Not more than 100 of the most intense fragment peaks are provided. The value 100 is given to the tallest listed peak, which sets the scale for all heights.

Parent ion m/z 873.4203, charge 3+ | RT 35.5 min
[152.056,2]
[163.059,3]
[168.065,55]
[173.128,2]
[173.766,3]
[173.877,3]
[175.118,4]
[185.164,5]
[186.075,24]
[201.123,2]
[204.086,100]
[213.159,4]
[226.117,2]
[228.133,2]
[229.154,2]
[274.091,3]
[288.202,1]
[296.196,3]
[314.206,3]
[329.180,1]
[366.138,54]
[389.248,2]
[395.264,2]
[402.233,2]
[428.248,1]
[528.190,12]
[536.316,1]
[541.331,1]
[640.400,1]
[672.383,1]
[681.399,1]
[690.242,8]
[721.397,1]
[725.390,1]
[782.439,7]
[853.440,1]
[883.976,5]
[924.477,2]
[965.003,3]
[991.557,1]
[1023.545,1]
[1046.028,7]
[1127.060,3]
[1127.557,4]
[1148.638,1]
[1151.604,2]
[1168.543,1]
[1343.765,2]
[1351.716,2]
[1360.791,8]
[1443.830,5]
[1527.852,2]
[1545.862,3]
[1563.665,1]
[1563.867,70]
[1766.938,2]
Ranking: {"VITVQVAN[+1257.4494]FTLR": "fairly high, 90%"}
Modified residues: an N-glycan of composition HexNAc3Hex4 on N8
Error: +0.8 ppm
Bond coverage: 8 of 11
Fragment annotation:
168.07	HexNAc-2H2O oxonium
173.13	internal TV-CO
175.12	y1
185.16	a2
186.08	HexNAc-H2O oxonium
201.12	internal TV
204.09	HexNAc oxonium
213.16	b2
228.13	internal VQ
288.20	y2
296.20	b3-H2O
314.21	b3
329.18	internal TVQ
366.14	HexHexNAc oxonium
389.25	y3
395.26	b4-H2O
428.25	internal TVQV
528.19	Hex2HexNAc oxonium
536.32	y4
541.33	b5
640.40	b6
721.40	y6
782.44	Y1 2+
883.98	Y2 2+
965.00	Y3 2+
1046.03	Y4 2+
1127.06	Y5 2+
1127.56	Y5 2+ 13C
1148.64	y10
1360.79	Y0
1563.87	Y1
1766.94	Y2

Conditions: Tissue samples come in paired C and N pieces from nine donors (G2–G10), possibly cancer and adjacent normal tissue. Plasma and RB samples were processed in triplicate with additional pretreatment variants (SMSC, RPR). The peptides result from digestion with trypsin. Fragmented by HCD.